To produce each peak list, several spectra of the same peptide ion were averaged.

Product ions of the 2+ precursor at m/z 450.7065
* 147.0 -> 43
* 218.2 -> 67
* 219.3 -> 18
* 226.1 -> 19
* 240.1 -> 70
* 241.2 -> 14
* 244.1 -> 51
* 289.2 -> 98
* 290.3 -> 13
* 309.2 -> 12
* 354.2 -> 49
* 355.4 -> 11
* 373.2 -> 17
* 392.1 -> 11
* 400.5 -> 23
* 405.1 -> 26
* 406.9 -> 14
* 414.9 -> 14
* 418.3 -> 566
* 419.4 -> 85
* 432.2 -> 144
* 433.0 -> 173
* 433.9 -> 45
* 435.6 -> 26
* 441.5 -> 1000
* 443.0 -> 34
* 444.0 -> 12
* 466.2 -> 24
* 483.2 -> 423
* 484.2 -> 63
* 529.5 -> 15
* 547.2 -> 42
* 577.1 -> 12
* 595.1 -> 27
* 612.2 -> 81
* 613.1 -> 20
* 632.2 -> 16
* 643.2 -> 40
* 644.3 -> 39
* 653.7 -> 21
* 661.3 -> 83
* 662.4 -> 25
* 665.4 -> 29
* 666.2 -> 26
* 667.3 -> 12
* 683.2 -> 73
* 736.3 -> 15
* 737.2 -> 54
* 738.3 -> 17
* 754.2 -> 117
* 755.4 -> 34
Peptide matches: {"Q(pyro)QNEEAAK": "99%"}
Chemical formula: C36H57N11O16; Calculated mass: 899.3985 Da; Protein: Dihydrolipoyllysine-residue acetyltransferase component of pyruvate dehydrogenase complex (aceF, P06959); Species: Escherichia coli
Peak identities: 147.0 (y1), 218.2 (y2), 240.1 (b2), 289.2 (y3), 354.2 (b3), 355.4 (b3 isotope), 418.3 (y4), 419.4 (y4 isotope), 441.5 (prec-H2O²⁺), 466.2 (b4-NH3), 483.2 (b4), 484.2 (b4 isotope), 547.2 (y5), 595.1 (b5-NH3), 612.2 (b5), 613.1 (b5 isotope), 643.2 (y6-H2O), 661.3 (y6), 662.4 (y6 isotope), 683.2 (b6), 737.2 (b7-NH3), 738.3 (b7-NH3 isotope), 754.2 (b7)

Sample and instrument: Sample species: Escherichia coli. Acquired with CID fragmentation. Fragment masses are of low resolution, good to about 0.5 m/z.